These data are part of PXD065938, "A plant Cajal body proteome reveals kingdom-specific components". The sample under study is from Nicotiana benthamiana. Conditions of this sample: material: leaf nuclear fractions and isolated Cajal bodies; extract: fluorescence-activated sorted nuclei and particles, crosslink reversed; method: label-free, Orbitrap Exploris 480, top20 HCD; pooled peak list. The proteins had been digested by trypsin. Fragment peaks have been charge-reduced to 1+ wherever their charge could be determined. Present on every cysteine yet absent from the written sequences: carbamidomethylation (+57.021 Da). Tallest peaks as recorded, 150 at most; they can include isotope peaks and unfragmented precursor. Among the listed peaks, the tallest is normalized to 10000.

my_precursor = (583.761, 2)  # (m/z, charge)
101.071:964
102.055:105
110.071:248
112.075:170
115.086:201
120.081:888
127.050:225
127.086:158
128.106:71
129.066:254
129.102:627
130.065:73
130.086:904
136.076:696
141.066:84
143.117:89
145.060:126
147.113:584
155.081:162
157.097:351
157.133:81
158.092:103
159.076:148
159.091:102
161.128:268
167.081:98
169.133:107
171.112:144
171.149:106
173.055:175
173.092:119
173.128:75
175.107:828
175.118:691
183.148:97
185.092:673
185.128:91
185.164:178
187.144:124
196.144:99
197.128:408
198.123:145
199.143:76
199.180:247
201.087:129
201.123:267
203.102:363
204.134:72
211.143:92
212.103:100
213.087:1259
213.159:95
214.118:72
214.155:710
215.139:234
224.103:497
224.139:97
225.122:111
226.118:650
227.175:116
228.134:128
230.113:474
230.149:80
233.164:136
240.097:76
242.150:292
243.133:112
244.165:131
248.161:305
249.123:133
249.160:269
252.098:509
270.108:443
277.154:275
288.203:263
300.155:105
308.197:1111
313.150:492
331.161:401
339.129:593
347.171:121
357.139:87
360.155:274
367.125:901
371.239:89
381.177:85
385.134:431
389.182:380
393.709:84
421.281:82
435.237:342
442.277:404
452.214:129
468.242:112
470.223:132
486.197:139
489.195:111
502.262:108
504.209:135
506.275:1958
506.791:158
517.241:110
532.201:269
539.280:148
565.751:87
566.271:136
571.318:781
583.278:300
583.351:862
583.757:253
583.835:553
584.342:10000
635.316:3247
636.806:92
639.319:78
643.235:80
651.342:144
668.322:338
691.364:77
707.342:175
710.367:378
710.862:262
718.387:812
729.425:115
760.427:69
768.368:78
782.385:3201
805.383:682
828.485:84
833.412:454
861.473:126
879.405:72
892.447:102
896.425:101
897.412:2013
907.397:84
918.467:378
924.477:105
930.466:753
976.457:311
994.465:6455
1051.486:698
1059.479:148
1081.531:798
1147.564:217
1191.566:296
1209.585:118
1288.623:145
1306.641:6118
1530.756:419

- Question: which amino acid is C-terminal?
  R, that is, arginine.

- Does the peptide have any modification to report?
  Yes, record deamidation on N1 and oxidation on M8.

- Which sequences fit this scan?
  N(deam)GPDFEAM(ox)IR
Confidence: 99%

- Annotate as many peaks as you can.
  imm. E (102.055), imm. F (120.081), int GP-CO (127.086), a2 (145.060), int GP (155.081), y1-NH3 (158.092), b2 (173.055), int EA-CO (173.092), y1 (175.118), int PD-CO (185.092), int EA (201.087), int PD (213.087), b3-H2O (252.098), b3 (270.108), y2 (288.203), a4 (357.139), int PDF (360.155), b4-H2O (367.125), y3-CH4SO (371.239), b4 (385.134), y3 (435.237), y4-CH4SO (442.277), int PDFE (489.195), a5 (504.209), y4 (506.275), y9-H2O^2 (517.241), b5 (532.201), y5-CH4SO (571.318), precursor^2 (583.757), y5 (635.316), b6-H2O (643.235), y6-CH4SO (718.387), y6 (782.385), y7-CH4SO (833.412), y7-H2O (879.405), y7 (897.412), y8-CH4SO (930.466), y8-H2O (976.457), y8 (994.465), y9 (1051.486)

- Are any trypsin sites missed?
  Missed sites: 0.

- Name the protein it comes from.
  Calcium homeostasis endoplasmic reticulum protein-like (LOC104248234, A0A1U7YF76, Nicotiana sylvestris), residues 137 to 146; the same sequence is also encoded elsewhere (other genes: 1).

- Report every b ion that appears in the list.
  b2, b3, b4 and b5.